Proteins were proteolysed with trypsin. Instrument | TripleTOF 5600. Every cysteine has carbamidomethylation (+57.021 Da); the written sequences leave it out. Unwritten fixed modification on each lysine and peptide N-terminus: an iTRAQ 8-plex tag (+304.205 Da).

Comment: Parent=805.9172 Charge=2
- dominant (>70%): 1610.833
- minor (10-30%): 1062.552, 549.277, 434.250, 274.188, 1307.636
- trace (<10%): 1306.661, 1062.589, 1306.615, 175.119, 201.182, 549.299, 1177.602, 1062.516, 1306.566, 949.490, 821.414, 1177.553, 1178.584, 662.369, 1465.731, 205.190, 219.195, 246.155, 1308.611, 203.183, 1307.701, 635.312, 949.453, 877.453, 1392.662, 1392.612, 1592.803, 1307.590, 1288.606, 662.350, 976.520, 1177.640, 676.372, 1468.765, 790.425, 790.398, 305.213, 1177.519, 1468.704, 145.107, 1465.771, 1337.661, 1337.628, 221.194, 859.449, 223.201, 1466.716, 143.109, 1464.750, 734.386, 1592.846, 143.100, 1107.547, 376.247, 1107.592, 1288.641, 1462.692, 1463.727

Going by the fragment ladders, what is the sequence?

In neutral form, the 2+ precursor at m/z 805.9172 has a mass of 1609.820 Da.

The y series is read from the C-terminus and starts from water plus a proton (19.018):
y1 175.119: +156.101 = R
y2 274.188: +99.069 = V
y? 635.312: +361.124 = a gap, left open
y? 734.386: +99.074 = V
y? 821.414: +87.028 = S
y? 949.490: +128.076 = Q
y? 1177.602: +228.112 = a gap that fits D + L/I, or E + V, or M + P (order open)
From the last y ion up to MH+: 433.23 = E with the terminal +304.21

b ions read from the N-terminal end; the starting point is a proton (1.007):
b1 434.250: +433.243 = E with the terminal +304.21
b2 549.277: +115.027 = D
b3 662.369: +113.092 = L/I
b4 790.425: +128.056 = Q
b5 877.453: +87.028 = S
b6 976.520: +99.067 = V
b7 1107.547: +131.027 = M

Across the two ladders, b 1107.547 to the complement of y 274.188: 230.10 = a gap that fits E + T, or M + V (order open)

Sequence with mass gaps: EDLQSVM(230.10 Da)VR. L is written for L/I.

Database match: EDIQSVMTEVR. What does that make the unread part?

230.10 = TE (calculated 230.090)
Its calculated mass is 1609.829 Da, and the precursor gives 1609.820.

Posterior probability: 0.99
What each peak is: 175.12 y1, 274.19 y2, 635.31 y5, 734.39 y6, 821.41 y7, 949.49 y8, 1062.55 y9, 1177.60 y10, 434.25 b1, 549.28 b2, 662.37 b3, 790.43 b4, 877.45 b5, 976.52 b6, 1107.55 b7, 1337.66 b9, 859.45 b5-18, 1610.83 prec, 305.21 tag ion